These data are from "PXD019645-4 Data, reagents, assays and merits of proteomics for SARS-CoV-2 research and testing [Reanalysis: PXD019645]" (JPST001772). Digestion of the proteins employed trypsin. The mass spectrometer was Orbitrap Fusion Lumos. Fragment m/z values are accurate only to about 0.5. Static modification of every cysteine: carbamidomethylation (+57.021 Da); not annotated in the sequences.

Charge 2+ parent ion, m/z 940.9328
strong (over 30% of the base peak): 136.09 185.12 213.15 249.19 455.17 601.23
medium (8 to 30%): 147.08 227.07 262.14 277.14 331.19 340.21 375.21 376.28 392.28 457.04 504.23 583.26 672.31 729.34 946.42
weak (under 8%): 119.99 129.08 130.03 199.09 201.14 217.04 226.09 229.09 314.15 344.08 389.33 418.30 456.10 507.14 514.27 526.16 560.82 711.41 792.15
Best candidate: VLYLDDSEGCGAPELDK 99%
Monoisotopic mass: 1879.8510 Da
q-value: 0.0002
Precursor neutral mass: 1879.851 Da
Residues whose order the peaks leave open: V1-L2, Y3-E8, G9-C10
Interpreted peaks: y1 = 147.08, y2 = 262.14, y3 = 375.21, y4 = 504.23, y5 = 601.23, y6 = 672.31, y7 = 729.34, y9 = 946.42, b2 = 213.15, y1-H2O = 129.08, y1-NH3 = 130.03, y5-H2O = 583.26, y7-H2O = 711.41, a2 = 185.12, imm(Y) = 136.09